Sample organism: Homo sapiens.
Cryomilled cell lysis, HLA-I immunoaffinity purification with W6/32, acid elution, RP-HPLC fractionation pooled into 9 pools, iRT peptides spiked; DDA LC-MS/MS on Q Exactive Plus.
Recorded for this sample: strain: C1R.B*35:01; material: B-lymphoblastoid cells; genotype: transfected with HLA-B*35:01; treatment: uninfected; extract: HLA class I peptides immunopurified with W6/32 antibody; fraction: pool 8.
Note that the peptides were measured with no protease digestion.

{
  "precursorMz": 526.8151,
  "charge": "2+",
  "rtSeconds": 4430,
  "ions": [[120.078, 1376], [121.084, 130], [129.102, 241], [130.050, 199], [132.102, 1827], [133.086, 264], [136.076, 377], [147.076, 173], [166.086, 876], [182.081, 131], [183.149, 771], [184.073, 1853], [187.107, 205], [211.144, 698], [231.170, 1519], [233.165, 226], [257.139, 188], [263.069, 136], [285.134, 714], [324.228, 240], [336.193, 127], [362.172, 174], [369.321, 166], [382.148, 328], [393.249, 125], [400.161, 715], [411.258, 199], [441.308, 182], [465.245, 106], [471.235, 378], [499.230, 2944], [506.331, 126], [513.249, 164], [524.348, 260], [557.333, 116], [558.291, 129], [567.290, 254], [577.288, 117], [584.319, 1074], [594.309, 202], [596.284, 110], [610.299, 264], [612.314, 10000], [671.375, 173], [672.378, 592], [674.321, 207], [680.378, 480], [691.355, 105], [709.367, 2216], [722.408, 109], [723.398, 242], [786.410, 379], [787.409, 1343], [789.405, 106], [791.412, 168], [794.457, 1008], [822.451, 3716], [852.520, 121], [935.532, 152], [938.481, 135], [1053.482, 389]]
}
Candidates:
#1 HFDVIPILV (0.99)
PTMs: none
Chemical formula: C52H81N11O12
Theoretical neutral mass: 1051.6066 Da
Precursor error: +8.6 ppm
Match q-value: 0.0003
Protein's organism: Homo sapiens
Measured neutral mass: 1051.616 Da
Residues the ladder does not order: H1-F2
Fragment assignments: 183.149: internal-IP-CO, 211.144: internal-IP, 231.170: y(2), 257.139: a(2), 285.134: b(2), 324.228: internal-IPI, 362.172: internal-FDV, 382.148: b(3)-H2O, 400.161: b(3), 441.308: y(4), 471.235: a(4), 499.230: b(4), 584.319: a(5), 594.309: b(5)-H2O, 612.314: b(5), 691.355: b(6)-H2O, 709.367: b(6), 794.457: a(7), 822.451: b(7), 935.532: b(8)